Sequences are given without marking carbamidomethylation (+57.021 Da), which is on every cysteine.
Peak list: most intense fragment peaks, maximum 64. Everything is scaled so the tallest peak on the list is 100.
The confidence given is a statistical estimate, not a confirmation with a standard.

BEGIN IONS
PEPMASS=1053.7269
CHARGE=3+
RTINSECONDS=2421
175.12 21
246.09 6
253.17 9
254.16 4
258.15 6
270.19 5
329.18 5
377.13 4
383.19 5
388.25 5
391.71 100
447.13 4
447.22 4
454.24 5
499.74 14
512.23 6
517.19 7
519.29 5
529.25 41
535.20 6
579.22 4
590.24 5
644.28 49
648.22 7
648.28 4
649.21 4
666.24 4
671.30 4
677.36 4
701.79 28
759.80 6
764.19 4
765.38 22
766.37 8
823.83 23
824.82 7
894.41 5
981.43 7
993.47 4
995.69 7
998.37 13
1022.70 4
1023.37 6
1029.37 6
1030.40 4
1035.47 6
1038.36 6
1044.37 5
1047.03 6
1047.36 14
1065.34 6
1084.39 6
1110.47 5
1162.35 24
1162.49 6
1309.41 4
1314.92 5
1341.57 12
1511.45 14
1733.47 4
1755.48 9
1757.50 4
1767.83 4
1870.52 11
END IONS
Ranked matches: {"RCNGDNDCGDFSDEDDCESEPRPPCR": "90%"}
PTMs: only the fixed ones; Molecular formula: C119H179N41O53S4; Precursor error: +4.2 ppm; Bond coverage: 7 of 25; Protein: Complement component C9 (C9, P02748); Residues: 118-143; Organism: Homo sapiens; Neutral mass: 3158.159 Da
Peak labels: 175.12 = y1+; 254.16 = int. PR; 383.19 = y6-NH3++; 391.71 = y6++; 447.13 = int. SDED; 447.22 = y7-H2O++; 499.74 = y8++; 512.23 = y4-NH3+; 529.25 = y4+; 644.28 = y10++; 701.79 = y11++; 765.38 = y6-NH3+; 823.83 = y13++

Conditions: Sample: Homo sapiens. Recorded for this sample: clinical group: histologically normal; time: adult; material: ovary; extract: basic reversed-phase peptide fractionation; method: basic reversed-phase fractionation, LTQ Orbitrap Elite; fraction: 11. Note that fragmentation was by HCD.